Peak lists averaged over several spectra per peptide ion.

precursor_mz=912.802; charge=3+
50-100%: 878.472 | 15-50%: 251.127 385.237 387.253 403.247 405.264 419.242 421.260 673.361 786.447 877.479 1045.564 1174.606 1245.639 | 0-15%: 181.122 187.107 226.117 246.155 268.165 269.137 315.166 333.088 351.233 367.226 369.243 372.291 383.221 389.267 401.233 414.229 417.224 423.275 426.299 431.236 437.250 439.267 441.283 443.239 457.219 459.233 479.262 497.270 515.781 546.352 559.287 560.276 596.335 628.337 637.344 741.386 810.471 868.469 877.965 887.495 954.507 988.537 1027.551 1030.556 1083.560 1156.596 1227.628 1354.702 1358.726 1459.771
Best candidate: VSVGATVTIM[Oxidation]C[Carbamidomethyl]AATLAEGTTIIENAAR
Match confidence: high, 99%
PTMs: oxidation on M10 and carbamidomethylation on C11
Chemical formula: C114H198N32O41S2
Calculated mass: 2735.3834 Da
Organism: Escherichia coli
Peak labels: b2 (187.107), y2 (246.155), b3-H2O (268.165), internal-SVGA (315.166), b5 (414.229), y4 (431.236), b6-H2O (497.270), y5 (560.276), b7-H2O (596.335), y6 (673.361), y7 (786.447), b9-H2O (810.471), y8 (887.495), y9 (988.537), y10-H2O (1027.551), y10 (1045.564), y11-H2O (1156.596), y11 (1174.606), y12-H2O (1227.628), y12 (1245.639), y13 (1358.726), y14 (1459.771)

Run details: Sample origin: Escherichia coli. Precursor fragmentation: HCD.